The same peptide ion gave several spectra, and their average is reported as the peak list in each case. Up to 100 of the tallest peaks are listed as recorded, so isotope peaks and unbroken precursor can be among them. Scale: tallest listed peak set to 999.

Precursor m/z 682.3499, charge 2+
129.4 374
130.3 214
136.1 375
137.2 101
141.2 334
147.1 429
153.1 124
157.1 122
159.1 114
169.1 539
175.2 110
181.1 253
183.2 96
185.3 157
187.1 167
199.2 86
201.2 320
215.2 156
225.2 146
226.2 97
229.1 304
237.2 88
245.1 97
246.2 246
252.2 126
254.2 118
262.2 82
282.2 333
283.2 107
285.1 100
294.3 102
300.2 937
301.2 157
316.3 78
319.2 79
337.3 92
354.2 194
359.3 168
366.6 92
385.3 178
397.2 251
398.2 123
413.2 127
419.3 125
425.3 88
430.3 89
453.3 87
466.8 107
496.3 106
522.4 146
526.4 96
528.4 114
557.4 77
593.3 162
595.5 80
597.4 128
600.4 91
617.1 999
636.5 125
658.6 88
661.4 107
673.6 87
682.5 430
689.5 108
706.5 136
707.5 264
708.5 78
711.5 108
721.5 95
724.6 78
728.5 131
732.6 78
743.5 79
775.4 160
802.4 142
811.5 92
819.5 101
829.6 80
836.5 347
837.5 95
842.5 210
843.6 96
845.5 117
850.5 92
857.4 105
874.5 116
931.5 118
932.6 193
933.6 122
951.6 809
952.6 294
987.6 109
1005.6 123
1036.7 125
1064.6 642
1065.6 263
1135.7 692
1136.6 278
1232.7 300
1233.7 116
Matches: {"MPALDEANYLVK": 0.99}
Molecular formula: C61H98N14O19S | Theoretical neutral mass: 1362.6853 Da | Explained intensity: 51% | Cleavages seen: 11 of 11
Labelled peaks: 147.1 = y1 +K, 246.2 = y2 +V, 359.3 = y3 +L, 522.4 = y4 +Y, 636.5 = y5 +N, 707.5 = y6 +A, 836.5 = y7 +E, 951.6 = y8 +D, 1064.6 = y9 +L, 1135.7 = y10 +A, 1232.7 = y11 +P, 617.1 = y11(2+), 229.1 = b2 +MP, 300.2 = b3 +A, 413.2 = b4 +L, 528.4 = b5 +D, 728.5 = b7 +EA, 842.5 = b8 +N, 1005.6 = b9 +Y, 282.2 = b3-H2O, 201.2 = a2, 385.3 = a4, 673.6 = prec-H2O(2+), 136.1 = imm. Y, 708.5 = y6 M+1, 837.5 = y7 M+1, 843.6 = b8 M+1, 952.6 = y8 M+1, 1065.6 = y9 M+1, 1136.6 = y10 M+1, 1233.7 = y11 M+1

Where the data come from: The sample is from Zea mays. Fragmented using HCD. Fragment masses are of low resolution, good to about 0.5 m/z.